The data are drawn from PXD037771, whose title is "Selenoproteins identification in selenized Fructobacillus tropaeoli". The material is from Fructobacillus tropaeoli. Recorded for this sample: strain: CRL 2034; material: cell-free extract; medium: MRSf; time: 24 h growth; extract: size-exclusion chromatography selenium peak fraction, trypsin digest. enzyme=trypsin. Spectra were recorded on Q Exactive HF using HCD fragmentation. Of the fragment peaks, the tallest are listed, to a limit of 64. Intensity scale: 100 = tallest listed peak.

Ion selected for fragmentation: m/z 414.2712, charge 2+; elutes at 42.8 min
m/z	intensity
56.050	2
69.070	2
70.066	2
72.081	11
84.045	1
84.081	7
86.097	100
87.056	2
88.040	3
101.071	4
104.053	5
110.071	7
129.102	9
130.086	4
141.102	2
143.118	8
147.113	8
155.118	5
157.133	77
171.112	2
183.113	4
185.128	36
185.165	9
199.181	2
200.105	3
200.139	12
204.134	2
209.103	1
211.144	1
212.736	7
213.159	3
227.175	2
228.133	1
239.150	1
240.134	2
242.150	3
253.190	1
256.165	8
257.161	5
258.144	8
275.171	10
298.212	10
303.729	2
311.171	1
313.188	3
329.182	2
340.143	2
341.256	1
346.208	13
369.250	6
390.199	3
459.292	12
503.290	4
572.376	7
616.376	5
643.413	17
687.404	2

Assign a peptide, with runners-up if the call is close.
ALALLAQK 0.99

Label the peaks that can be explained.
84.05 -> immonium Q-NH3, 84.08 -> immonium K-NH3, 86.10 -> immonium L/I, 101.07 -> immonium Q, 129.10 -> y1-H2O, 130.09 -> y1-NH3, 147.11 -> y1, 157.13 -> a2, 185.13 -> b2, 199.18 -> int(LL-CO), 227.18 -> int(LL), 256.17 -> b3, 257.16 -> y2-H2O, 258.14 -> y2-NH3, 275.17 -> y2, 298.21 -> int(LAL), 313.19 -> int(LAQ), 329.18 -> y3-NH3, 341.26 -> a4, 346.21 -> y3, 369.25 -> b4, 459.29 -> y4, 572.38 -> y5, 643.41 -> y6

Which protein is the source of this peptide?
Aminopeptidase (R53137_KAKDMLNK_01322, A0ABM9MZI2), residues 843 to 850 (not unique: other genes encoding it, 1).

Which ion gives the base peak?
The annotation at m/z 86.097 is immonium L/I, which stands for the immonium ion of leucine or isoleucine.

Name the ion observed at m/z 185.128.
Peak at m/z 185.128, assigned b2: the first 2 residues (AL), charge 1+.